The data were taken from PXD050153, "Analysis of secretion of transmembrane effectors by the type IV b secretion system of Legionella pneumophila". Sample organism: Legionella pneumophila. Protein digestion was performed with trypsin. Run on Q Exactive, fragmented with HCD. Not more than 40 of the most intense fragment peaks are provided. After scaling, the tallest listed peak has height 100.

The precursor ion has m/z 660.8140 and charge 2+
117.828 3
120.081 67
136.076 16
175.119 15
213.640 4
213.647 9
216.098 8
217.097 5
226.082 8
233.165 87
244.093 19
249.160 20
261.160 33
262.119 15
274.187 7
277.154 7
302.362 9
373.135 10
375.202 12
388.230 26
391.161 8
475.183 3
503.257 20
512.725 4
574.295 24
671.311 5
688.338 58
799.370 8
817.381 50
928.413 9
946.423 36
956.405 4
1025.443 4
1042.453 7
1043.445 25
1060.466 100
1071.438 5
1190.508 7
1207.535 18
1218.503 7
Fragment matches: 120.081 is F immonium, 175.119 is y1, 216.098 is int. NE-CO, 226.082 is int. NE-H2O, 233.165 is a2, 244.093 is int. NE, 261.160 is b2, 262.119 is int. FN, 274.187 is y2, 373.135 is int. NEE, 375.202 is b3, 388.230 is y3, 391.161 is int. FNE, 503.257 is y4, 574.295 is y5, 671.311 is y6-NH3, 688.338 is y6, 799.370 is y7-H2O, 817.381 is y7, 928.413 is y8-H2O, 946.423 is y8, 1042.453 is y9-H2O, 1043.445 is y9-NH3, 1060.466 is y9, 1190.508 is y10-NH3, 1207.535 is y10
Match: IFNEENADNVR
Confidence in the match: 99%
Could also be: none
PTMs: none | Chemical formula: C55H85N17O21 | Calculated monoisotopic mass: 1319.6106 Da | Matched intensity: 87% | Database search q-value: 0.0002 | Peptide ends: one end was not made by the enzyme